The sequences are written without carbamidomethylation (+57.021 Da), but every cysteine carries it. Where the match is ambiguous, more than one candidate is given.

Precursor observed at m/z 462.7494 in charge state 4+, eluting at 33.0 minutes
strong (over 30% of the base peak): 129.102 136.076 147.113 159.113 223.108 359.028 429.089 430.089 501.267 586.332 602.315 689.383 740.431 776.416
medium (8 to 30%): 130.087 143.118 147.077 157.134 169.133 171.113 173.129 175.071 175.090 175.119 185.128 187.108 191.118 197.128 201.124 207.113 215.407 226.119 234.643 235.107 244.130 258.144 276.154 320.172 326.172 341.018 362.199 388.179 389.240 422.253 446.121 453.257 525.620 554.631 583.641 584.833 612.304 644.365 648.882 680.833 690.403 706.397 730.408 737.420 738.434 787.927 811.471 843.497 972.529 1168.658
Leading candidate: VSSYDKPVELKTPQEK
Estimated probability: 99%
Calculated monoisotopic mass: 1846.9676 Da
Explained intensity: 41%
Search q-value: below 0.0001
From protein: Protein binding protein, putative (Esi_0085_0074, D7G7T4)
Position in protein: 296-311
Species: Ectocarpus siliculosus
Precursor neutral mass: 1846.968 Da
Fragment matches: 147.113 (y(1)), 276.154 (y(2)), 501.267 (y(4)), 602.315 (y(5)), 730.408 (y(6)), 843.497 (y(7)), 422.253 (y(7)^2), 972.529 (y(8)), 1168.658 (y(10)), 584.833 (y(10)^2), 648.882 (y(11)^2), 706.397 (y(12)^2), 787.927 (y(13)^2), 525.620 (y(13)^3), 554.631 (y(14)^3), 583.641 (y(15)^3), 187.108 (b(2)), 129.102 (y(1)-H2O), 130.087 (y(1)-NH3), 258.144 (y(2)-H2O), 159.113 (a(2)), 326.172 (int. PVE), 136.076 (immonium Y)

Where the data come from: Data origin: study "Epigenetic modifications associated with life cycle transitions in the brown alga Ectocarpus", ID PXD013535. This sample is of Ectocarpus siliculosus origin. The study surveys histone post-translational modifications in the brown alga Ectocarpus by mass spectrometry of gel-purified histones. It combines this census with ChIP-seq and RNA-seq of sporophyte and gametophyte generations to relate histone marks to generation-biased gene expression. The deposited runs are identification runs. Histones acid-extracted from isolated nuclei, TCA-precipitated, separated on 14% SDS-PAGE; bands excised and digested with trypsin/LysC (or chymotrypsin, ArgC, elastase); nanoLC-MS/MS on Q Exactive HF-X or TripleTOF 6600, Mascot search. The sample: strain: Ec32; material: histones from isolated nuclei; extract: acid-extracted histones, SDS-PAGE gel band, protease digest. The sample was digested using trypsin. MS instrument: Q Exactive HF-X | fragmentation: HCD.